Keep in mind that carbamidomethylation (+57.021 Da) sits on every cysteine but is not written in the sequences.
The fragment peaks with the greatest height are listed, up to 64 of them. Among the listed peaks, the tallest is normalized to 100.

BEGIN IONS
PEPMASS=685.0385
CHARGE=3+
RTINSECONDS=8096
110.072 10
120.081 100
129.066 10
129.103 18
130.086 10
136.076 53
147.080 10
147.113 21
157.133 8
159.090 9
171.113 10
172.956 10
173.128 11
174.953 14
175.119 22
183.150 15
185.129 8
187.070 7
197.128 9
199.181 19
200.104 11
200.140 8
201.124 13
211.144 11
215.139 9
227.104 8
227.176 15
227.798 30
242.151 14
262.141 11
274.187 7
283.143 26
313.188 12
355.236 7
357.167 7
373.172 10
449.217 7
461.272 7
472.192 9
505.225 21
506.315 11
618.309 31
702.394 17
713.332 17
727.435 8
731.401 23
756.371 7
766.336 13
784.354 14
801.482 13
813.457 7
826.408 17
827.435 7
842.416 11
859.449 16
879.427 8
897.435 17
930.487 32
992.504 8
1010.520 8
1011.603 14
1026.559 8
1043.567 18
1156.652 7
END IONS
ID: FYTESGVLLLAQLLNEDK (prob. 90%)
Mods: none | Molecular formula: C94H149N21O30 | Species: Mus musculus | Observed mass: 2052.094 Da | Order not fixed by the main ion series: F1-V7, N15-E16
Labelled peaks:
| m/z | ion |
|---|---|
| 120.081 | F immonium |
| 136.076 | Y immonium |
| 930.487 | y8 |
| 618.309 | y5 |
| 283.143 | a2 |
| 731.401 | y6 |
| 505.225 | y4 |
| 147.113 | y1 |
| 199.181 | int(LL-CO) |
| 1043.567 | y9 |
| 129.103 | y1-H2O |
| 897.435 | b8 |
| 859.449 | y7 |
| 227.176 | int(LL) |
| 242.151 | int(QL) |
| 784.354 | b7 |
| 766.336 | b7-H2O |
| 313.188 | int(LAQ) |
| 200.104 | int(AQ) |
| 262.141 | y2 |
| 842.416 | y7-NH3 |
| 130.086 | y1-NH3 |
| 373.172 | y3-H2O |
| 1026.559 | y9-NH3 |
| 992.504 | b9-H2O |
| 879.427 | b8-H2O |
| 1010.520 | b9 |
| 185.129 | int(LA) |
| 157.133 | int(LA-CO) |
| 355.236 | int(QLL) |
| 1156.652 | y10 |

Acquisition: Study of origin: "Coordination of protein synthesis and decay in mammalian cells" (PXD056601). Sample organism: Mus musculus. The protein sample was treated with trypsin for digestion. Peptides were fragmented with HCD and the spectra were recorded on Orbitrap Exploris 480.